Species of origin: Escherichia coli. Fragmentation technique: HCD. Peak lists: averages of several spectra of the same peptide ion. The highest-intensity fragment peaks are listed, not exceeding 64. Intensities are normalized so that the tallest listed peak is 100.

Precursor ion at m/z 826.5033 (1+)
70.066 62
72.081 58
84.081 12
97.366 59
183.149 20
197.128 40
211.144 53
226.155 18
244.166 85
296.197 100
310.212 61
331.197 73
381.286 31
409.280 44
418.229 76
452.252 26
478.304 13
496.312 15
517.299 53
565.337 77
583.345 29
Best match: IPVVSSPK [99%]
PTMs: none | Elemental formula: C38H67N9O11 | Share of listed intensity explained: 92% | Source protein: Glutamine synthetase (glnA, P0A9C5) | Protein positions: 346-353 | Residues the ladder does not order: I1-P2, P7-K8
Peak annotations: y2 244.166, y3 331.197, y4 418.229, y5 517.299, b2 211.144, b3 310.212, b4 409.280, b5 496.312, b6 583.345, y2-18 226.155, b5-18 478.304, b6-18 565.337, a2 183.149, a4 381.286, internal PV 197.128, internal PVV 296.197, imm. P 70.066, imm. V 72.081, imm. K-17 84.081